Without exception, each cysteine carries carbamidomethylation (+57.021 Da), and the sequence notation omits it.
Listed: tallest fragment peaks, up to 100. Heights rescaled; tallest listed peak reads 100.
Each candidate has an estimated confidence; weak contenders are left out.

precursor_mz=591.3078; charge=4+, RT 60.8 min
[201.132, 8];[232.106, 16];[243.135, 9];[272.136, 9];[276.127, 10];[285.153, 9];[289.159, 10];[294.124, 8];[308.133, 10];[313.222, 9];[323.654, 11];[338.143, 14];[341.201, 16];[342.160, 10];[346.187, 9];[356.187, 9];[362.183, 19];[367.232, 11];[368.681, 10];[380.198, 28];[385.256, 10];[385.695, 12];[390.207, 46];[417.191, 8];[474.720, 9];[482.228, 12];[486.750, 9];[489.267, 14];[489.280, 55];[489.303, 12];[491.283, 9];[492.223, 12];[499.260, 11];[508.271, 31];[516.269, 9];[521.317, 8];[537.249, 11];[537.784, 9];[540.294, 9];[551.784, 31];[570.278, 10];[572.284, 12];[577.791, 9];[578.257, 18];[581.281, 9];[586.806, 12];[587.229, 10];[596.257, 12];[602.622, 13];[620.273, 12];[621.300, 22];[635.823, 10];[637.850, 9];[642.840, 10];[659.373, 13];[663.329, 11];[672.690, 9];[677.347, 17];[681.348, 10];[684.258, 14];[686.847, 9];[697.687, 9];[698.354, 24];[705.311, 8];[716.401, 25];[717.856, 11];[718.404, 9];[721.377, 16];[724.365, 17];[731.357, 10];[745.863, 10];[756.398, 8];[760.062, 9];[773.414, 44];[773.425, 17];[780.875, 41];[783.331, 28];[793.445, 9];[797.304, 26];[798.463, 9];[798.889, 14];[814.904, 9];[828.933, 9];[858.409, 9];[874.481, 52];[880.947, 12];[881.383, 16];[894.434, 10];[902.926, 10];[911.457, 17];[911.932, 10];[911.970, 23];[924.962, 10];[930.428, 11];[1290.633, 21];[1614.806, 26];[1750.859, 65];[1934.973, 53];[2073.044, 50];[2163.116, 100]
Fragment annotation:
- 289.159: y2
- 390.207: y3
- 489.280: y4
- 716.401: y6
- 773.425: y7
- 874.481: y8
- 1750.859: y15
- 911.457: y16 2+
- 1934.973: y17
- 697.687: y19 3+
- 721.377: y20 3+
- 880.947: b17 2+
- 272.136: y2-NH3
- 756.398: y7-NH3
- 677.347: y12-H2O 2+
- 798.889: y14-NH3 2+
- 902.926: y16-NH3 2+
- 2073.044: y19-H2O
- 642.840: b13-H2O 2+
- 814.904: b16-H2O 2+
- 586.806: p-H2O 4+
- 285.153: internal-GNL
- 338.143: internal-AHE
Peptide call: SLAGVIAHEISHSWTGNLVTNR
Certainty: 99%
Could also be: none in contention
Modified residues: none
Monoisotopic mass: 2361.2189 Da
Matched intensity: 32%
Cleavages seen: 12 of 21
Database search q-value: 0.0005
Neutral mass: 2361.202 Da

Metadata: Experimental condition: extract: PBS wash with protease inhibitors. enzyme=trypsin. The instrument used was timsTOF Pro.